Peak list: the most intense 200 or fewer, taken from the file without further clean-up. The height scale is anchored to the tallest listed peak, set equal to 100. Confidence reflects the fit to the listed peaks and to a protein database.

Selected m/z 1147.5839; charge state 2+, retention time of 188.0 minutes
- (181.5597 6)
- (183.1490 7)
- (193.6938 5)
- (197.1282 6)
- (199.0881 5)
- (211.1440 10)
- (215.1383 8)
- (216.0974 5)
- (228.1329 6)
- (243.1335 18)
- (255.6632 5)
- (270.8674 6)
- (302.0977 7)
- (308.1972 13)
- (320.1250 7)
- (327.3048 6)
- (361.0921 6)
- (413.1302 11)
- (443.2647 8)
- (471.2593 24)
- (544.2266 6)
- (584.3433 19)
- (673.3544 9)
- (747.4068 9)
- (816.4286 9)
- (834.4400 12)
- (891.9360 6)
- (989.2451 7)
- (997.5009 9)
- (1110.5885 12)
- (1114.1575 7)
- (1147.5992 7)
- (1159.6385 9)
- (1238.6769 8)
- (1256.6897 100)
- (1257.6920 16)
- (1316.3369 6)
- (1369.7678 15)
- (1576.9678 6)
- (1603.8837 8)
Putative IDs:
- LEEGDFSFLPPLYIYSYLK 90%
Elemental formula: C113H160N20O31
Error: -1.1 ppm
Matched intensity: 65%
Taxon: Chlorobaculum tepidum
Measured neutral mass: 2293.153 Da
Residues whose order the peaks leave open: L1-E2, E3-D5, S7-F8, P11-I14, Y15-K19
Fragment assignments: 183.1490 -> int(LP-28); 211.1440 -> int(LP); 215.1383 -> a2; 243.1335 -> b2; 302.0977 -> int(EGD); 308.1972 -> int(LPP); 320.1250 -> int(GDF); 471.2593 -> int(PPLY); 544.2266 -> b5; 584.3433 -> int(PPLYI); 673.3544 -> y5; 747.4068 -> int(PPLYIY); 1159.6385 -> y9; 1238.6769 -> y10-18; 1256.6897 -> y10; 1257.6920 -> y10 M+1; 1369.7678 -> y11; 1603.8837 -> y13

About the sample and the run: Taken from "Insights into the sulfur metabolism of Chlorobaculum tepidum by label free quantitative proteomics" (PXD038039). Organism(s): Chlorobaculum tepidum TLS. Sample details: material: whole cell lysate; time: 20 hours post incubation. Enzymatic digestion was performed using trypsin. Tandem mass spectra were obtained by HCD.